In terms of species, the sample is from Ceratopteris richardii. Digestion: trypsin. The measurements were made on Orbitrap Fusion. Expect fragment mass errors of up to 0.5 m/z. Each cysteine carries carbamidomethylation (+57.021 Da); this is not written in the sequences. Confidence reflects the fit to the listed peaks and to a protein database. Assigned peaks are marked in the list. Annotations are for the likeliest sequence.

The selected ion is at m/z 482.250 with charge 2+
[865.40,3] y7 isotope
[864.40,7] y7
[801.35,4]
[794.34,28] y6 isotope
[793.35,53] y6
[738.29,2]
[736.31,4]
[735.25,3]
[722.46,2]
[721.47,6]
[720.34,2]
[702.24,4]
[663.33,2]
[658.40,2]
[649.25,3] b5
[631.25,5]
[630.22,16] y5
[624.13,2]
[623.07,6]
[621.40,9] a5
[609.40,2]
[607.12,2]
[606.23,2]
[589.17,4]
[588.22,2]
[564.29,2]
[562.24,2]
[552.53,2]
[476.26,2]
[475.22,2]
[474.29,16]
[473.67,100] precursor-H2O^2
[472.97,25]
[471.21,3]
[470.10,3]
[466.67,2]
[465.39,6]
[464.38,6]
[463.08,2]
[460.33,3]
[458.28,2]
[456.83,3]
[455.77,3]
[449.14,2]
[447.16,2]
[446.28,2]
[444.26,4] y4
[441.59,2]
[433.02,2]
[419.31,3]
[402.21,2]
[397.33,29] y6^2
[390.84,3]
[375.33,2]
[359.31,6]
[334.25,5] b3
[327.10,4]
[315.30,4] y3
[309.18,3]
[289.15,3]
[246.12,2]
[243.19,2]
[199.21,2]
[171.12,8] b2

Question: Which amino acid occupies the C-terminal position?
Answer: That is lysine (K).

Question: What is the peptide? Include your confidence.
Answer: {"VAYWEPAK": 0.95}

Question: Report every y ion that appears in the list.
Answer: y3, y4, y5, y6 and y7.

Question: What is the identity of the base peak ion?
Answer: For m/z 473.67, the assignment is precursor-H2O^2: the whole peptide after loss of water.

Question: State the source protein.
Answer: Prolyl endopeptidase (KP509_28G031500, A0A8T2RCL4), residues 731 to 738.

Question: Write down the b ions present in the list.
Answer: b2, b3 and b5.